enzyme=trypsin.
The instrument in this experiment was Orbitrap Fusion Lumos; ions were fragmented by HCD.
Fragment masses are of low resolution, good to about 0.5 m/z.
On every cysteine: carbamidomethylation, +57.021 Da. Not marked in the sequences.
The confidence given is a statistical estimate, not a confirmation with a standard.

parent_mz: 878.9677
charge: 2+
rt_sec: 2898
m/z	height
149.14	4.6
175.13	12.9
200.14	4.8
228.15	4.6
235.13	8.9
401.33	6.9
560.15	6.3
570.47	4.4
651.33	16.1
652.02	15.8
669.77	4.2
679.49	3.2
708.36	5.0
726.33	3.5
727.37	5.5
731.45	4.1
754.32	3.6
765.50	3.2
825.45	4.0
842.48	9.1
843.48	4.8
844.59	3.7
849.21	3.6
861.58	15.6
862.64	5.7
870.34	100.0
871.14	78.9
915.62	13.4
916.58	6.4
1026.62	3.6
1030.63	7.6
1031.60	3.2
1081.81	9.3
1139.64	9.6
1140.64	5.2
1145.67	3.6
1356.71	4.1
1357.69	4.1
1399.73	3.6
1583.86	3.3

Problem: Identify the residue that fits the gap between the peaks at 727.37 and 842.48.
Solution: Gap of 115.11 observed, consistent with residue mass 115.03 for aspartate (D).

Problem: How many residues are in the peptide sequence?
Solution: Residue count: 15.

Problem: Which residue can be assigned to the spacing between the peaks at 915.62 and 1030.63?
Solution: A residue mass of 115.03, that of aspartate (D), matches the observed gap of 115.01.

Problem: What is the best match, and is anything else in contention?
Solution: QVLDRDDAISNELLR (99%)

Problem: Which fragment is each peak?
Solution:
175.13  y1
200.14  a2
228.15  b2
401.33  y3
651.33  y11(2+)
727.37  b6
731.45  y6
765.50  y13(2+)
825.45  b7-17
842.48  b7
843.48  b7 M+1
870.34  p-18(2+)
915.62  y8
916.58  y8 M+1
1026.62  b9
1030.63  y9
1031.60  y9 M+1
1145.67  y10
1356.71  b12
1357.69  b12 M+1
1399.73  y12-17

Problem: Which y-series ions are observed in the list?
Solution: y1, y3, y6, y8, y9, y10, y11 and y13.